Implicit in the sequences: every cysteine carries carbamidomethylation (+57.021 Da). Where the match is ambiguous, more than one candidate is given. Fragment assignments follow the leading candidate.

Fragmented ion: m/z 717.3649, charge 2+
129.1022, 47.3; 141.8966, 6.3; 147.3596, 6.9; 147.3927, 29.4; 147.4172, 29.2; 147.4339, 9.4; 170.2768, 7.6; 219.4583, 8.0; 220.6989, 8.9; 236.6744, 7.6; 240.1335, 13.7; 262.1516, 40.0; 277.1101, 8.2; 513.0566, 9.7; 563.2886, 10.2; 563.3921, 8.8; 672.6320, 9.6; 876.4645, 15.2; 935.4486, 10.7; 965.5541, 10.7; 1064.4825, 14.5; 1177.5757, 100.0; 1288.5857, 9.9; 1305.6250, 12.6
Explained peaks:
- y2, 262.15
- y5, 563.29
- y9, 935.45
- y10, 1064.48
- y11, 1177.58
- y12, 1305.63
- y12-NH3, 1288.59
- b2-NH3, 240.13
Ranking:
#1 KQLEGDSLSVDSR (prob. 99%)
Mods: none | Chemical formula: C58H100N18O24 | Explained intensity: 49% | Measured neutral mass: 1432.715 Da

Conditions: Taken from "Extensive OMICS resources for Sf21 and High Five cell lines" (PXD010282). The study covers Spodoptera frugiperda and Trichoplusia ni. Sample details: strain: High Five; material: cells; extract: tryptic peptides, high pH reversed-phase prefractionated; method: MaxQuant Andromeda peak list, HCD FTMS. Digestion protease: trypsin. Fragment peaks have been charge-reduced to 1+ wherever their charge could be determined.